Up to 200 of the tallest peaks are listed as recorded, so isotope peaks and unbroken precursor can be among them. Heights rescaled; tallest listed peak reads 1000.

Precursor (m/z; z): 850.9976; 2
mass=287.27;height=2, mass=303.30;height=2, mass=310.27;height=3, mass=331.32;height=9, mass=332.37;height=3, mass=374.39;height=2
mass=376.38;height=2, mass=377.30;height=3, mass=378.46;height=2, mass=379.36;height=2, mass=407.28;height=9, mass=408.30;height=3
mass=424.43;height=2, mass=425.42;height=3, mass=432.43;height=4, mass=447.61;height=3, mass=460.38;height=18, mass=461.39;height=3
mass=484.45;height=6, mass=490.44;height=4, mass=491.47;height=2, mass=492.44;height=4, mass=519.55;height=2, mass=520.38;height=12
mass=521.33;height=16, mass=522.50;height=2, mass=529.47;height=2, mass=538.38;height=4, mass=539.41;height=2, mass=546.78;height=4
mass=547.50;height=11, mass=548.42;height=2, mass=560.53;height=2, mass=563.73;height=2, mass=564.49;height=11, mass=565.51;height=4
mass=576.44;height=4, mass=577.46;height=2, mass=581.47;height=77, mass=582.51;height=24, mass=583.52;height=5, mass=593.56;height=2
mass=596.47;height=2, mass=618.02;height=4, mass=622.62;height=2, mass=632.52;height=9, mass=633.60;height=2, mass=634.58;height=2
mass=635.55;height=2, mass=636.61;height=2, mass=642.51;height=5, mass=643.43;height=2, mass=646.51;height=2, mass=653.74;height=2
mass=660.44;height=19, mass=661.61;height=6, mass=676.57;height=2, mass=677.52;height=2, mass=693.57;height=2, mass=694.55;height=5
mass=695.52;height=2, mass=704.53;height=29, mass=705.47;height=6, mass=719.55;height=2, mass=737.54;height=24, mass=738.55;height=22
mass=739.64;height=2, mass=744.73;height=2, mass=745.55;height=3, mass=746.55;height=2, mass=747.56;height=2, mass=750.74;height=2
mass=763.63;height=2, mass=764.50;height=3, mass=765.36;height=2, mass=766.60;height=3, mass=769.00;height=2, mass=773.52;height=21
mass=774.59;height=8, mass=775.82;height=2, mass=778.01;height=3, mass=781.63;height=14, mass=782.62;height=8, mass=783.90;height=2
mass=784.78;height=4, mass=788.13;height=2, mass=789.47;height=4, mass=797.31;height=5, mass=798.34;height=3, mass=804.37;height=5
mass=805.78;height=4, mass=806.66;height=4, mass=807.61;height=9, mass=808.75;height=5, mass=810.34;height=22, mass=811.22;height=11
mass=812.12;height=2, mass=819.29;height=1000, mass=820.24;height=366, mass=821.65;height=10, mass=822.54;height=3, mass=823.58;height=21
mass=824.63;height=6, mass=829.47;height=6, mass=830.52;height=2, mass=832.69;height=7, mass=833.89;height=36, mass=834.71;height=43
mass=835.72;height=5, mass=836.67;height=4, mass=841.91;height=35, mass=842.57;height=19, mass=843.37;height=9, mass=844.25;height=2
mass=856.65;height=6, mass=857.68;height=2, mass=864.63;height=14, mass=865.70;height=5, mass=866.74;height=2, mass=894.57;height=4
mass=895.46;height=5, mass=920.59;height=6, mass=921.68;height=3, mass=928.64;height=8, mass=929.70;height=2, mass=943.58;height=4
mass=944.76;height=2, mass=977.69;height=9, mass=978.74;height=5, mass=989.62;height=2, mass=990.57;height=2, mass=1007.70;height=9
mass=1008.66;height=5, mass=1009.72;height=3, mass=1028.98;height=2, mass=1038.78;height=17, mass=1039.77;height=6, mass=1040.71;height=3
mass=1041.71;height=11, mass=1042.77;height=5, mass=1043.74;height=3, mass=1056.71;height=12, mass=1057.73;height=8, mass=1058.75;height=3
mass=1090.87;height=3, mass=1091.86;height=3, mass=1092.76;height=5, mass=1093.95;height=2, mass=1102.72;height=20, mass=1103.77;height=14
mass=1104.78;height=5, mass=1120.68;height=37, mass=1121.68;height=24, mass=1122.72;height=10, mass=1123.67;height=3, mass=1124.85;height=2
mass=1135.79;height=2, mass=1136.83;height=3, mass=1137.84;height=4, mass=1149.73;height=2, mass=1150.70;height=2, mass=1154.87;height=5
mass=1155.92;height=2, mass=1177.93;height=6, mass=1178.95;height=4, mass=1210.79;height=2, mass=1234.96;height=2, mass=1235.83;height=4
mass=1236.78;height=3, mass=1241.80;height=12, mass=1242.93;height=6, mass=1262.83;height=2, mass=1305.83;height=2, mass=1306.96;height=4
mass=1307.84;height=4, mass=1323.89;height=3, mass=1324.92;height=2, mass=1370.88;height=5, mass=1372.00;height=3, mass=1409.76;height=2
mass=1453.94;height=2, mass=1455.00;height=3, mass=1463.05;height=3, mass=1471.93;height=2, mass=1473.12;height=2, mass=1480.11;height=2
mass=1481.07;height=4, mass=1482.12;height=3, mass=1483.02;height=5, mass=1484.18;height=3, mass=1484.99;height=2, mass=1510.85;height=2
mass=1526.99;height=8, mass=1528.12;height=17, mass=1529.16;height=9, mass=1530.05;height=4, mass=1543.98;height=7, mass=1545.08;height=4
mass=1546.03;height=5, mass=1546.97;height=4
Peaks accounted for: 581.47 (y5); 773.52 (b5); 1120.68 (b8 +M[+15.9949]SL); 1102.72 (b8-H2O); 841.91 (prec-H2O++); 582.51 (y5 M+1); 774.59 (b5 M+1); 1103.77 (b8-H2O M+1); 1121.68 (b8 M+1)
First choice: [+229.1629]-TESILM[+15.9949]SLPPLVR
Confidence: good, 90%
Not ruled out: none found
Elemental formula: C73[13C]4H134N17[15N]O22S
Precursor mass error: +3.6 ppm
Intensity explained: 10%
Bonds covered: 2 of 12
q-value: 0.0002
Measured neutral mass: 1699.981 Da

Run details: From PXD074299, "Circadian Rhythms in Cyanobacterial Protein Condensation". The biological material was derived from Synechococcus elongatus PCC 7942 = FACHB-805. Conditions of this sample: strain: PCC 7942; time: dusk; extract: insoluble pellet fraction. The protease used was trypsin. Mass spectrometer Orbitrap Fusion Lumos, fragmentation CID. Low-resolution MS/MS; allow 0.5 m/z on fragment masses.